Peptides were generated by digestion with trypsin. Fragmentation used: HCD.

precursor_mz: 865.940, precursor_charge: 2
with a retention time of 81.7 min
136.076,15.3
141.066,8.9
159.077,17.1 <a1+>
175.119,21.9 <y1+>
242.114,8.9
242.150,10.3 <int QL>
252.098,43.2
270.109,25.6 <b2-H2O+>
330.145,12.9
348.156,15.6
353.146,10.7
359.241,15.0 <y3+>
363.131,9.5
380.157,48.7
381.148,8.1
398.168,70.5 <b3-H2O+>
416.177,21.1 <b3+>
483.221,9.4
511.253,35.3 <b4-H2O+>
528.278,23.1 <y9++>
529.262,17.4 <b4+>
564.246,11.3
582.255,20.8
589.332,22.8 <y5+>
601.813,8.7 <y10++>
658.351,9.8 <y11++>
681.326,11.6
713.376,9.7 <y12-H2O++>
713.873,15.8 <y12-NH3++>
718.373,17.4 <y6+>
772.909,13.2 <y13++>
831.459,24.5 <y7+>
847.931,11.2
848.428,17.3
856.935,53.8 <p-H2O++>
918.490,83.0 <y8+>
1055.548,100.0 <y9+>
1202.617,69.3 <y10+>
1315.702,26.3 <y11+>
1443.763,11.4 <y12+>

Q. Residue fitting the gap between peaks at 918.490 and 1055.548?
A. The gap equals 137.058 and corresponds to histidine (H), which has a residue mass of 137.059.

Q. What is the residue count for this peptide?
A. Residues: 14.

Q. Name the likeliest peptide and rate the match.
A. [+57.0215]-ETQLFHSLETELAR
Est. probability: 90%

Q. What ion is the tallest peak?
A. At m/z 1055.548: y9+, corresponding to the last 9 residues (HSLETELAR), charge 1+.

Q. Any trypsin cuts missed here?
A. No missed cleavages.